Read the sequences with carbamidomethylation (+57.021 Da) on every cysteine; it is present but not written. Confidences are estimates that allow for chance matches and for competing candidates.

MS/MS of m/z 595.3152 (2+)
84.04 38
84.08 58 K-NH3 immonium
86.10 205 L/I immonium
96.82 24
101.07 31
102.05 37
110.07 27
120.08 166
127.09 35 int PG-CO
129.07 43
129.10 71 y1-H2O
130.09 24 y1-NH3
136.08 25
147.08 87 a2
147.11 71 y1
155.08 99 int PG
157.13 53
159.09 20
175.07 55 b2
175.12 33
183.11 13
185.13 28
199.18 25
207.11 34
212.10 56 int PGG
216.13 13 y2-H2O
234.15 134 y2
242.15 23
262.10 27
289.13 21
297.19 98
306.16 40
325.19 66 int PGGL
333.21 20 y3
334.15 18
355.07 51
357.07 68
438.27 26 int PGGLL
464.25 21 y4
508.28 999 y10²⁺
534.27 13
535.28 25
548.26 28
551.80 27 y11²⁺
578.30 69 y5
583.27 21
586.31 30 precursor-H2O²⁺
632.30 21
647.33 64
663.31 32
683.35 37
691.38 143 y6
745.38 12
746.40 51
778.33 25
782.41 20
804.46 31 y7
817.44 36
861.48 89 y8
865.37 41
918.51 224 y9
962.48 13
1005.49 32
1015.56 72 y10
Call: SSPGGLLNMVSK
Confidence: secure
Elemental formula: C50H88N14O17S; Precursor mass error: -1.2 ppm; Bond coverage: 11 of 11; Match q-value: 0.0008; Measured neutral mass: 1188.616 Da

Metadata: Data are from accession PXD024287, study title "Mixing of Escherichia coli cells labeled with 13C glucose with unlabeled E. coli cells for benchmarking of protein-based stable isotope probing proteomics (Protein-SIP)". The sample analysed here came from Escherichia coli. The sample: strain: K-12; material: cell pellet; medium: M9 minimal medium with glucose. The proteins were cleaved with trypsin. Fragment spectra were generated by HCD and measured on Q Exactive Plus.